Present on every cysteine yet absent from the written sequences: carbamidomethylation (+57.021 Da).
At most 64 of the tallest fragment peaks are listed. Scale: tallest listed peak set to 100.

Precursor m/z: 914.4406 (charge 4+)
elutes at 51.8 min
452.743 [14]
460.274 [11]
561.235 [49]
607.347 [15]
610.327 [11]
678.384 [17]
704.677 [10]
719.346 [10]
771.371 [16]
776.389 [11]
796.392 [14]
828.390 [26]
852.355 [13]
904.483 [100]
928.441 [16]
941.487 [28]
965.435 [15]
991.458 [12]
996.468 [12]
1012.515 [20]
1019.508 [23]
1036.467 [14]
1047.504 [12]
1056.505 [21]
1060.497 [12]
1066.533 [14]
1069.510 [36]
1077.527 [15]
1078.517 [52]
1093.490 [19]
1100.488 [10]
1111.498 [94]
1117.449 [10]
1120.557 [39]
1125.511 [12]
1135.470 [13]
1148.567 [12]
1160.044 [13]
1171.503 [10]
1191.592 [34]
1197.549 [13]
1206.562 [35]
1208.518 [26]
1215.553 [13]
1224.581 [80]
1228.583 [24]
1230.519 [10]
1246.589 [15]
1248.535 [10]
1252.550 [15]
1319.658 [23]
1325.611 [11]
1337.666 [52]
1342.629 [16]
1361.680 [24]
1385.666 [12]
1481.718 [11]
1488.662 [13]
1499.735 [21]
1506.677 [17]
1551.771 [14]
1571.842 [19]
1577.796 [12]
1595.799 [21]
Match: not identified
Neutral mass: 3653.733 Da

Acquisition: Source species: Arabidopsis thaliana. The sample: strain: Col-0; time: 2.5 weeks growth; medium: soil, 16 hour photoperiod. Digestion: trypsin. The instrument was Q Exactive.